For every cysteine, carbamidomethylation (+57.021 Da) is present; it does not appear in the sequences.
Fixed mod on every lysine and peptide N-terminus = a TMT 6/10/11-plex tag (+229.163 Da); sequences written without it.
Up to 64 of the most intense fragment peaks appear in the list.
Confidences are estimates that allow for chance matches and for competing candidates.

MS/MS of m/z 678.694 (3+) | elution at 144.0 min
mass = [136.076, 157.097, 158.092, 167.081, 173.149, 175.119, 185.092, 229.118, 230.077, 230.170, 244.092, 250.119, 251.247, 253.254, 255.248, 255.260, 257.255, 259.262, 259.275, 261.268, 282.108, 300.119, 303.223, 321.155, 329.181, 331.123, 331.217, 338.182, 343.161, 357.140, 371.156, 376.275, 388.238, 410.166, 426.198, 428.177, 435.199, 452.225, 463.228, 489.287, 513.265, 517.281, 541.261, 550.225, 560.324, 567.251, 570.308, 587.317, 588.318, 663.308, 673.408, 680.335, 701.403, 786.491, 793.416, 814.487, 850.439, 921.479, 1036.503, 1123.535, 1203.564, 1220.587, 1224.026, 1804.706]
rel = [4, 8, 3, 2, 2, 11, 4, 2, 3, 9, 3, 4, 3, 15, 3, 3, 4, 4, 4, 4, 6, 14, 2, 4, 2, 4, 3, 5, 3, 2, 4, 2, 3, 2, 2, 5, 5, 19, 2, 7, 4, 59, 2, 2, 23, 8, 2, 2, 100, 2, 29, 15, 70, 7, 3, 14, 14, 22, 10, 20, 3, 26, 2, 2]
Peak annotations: 136.076 Imm-Y, 157.097 int(PS-28), 158.092 y1-17, 167.081 int(PS-18), 175.119 y1, 185.092 int(PS), 229.118 int(LD), 230.077 int(DN), 230.170 cleaved tag, 244.092 int(DAG), 282.108 int(PSD-18), 300.119 int(PSD), 303.223 a1, 321.155 y2-17, 331.123 int(SDAG), 331.217 b1, 338.182 y2, 343.161 int(LDN), 371.156 int(PSDA), 388.238 b2, 428.177 int(PSDAG), 435.199 y3-17, 452.225 y3, 489.287 a3, 517.281 b3, 541.261 int(PSDAGI), 550.225 y4-17, 560.324 a4, 567.251 y4, 570.308 b4-18, 588.318 b4, 663.308 y5-17, 673.408 a5, 680.335 y5, 701.403 b5, 786.491 a6, 793.416 y6, 814.487 b6, 850.439 y7, 921.479 y8, 1036.503 y9, 1123.535 y10, 1203.564 y11-17, 1220.587 y11
Best candidate: TGEALIPSDAGILDNYR - near certain
Mods: only the fixed ones; Elemental formula: C86[13C]4H145N22[15N]O30; Explained intensity: 90%; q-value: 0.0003; From protein: T-complex protein 1 subunit zeta (MGAL_10B007667, A0A8B6F9J1); Position in protein: 483-499; Species: Mytilus galloprovincialis; Residues whose order the peaks leave open: none

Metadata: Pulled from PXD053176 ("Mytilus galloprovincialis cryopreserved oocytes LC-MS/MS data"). The sample is from Mytilus galloprovincialis. Conditions of this sample: material: oocytes; multiplexed conditions: seawater control, DMSO 1.5 M, ethylene glycol 1.5 M, each cryoprotectant with flash freezing or monitored slow freezing; fraction: 3. The enzyme used for digestion was trypsin. The mass spectrometer was LTQ Orbitrap Elite.